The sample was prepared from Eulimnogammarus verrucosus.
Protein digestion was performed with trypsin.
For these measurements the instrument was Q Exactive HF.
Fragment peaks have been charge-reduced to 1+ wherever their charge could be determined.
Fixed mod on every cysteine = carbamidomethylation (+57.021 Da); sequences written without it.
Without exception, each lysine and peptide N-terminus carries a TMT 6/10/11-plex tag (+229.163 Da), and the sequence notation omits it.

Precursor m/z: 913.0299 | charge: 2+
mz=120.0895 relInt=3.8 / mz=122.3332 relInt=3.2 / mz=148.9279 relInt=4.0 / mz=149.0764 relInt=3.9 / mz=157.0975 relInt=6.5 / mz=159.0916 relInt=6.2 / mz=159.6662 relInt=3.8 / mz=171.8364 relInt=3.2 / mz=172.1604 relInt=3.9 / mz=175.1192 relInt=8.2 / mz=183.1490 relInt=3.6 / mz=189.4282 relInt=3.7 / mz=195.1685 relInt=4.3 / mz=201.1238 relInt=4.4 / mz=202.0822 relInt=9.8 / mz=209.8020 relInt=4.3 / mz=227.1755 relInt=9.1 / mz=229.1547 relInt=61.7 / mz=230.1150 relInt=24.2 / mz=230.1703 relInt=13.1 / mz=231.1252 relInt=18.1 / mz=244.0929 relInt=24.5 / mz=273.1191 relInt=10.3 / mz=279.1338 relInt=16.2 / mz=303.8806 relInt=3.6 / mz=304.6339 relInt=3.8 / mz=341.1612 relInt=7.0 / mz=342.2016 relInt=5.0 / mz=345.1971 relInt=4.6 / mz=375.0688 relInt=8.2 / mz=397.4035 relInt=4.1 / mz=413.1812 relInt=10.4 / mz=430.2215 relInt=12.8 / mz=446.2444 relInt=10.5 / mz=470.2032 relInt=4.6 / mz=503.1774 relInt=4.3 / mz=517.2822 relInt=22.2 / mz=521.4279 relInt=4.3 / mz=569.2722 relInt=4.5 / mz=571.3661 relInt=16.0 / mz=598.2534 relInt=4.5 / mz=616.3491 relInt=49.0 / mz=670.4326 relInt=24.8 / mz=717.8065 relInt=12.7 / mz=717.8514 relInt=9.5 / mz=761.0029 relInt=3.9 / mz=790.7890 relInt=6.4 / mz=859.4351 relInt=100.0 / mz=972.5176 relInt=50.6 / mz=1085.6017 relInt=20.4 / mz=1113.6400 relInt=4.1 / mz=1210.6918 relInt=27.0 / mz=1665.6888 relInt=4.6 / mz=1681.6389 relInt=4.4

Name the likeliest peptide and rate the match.
SEAVQDLLLLDVAPL
Est. probability: 99%

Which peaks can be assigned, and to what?
- y2, 229.1547
- b2, 446.2444
- b3, 517.2822
- b4, 616.3491
- b6, 859.4351
- b7, 972.5176
- b8, 1085.6017
- int. LL, 227.1755
- int. QD, 244.0929
- int. DLL, 342.2016
- whole tag, 230.1703

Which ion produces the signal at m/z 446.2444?
The identity of the m/z 446.2444 peak is b2: the first 2 residues (SE), charge 1+.

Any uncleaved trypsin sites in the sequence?
No.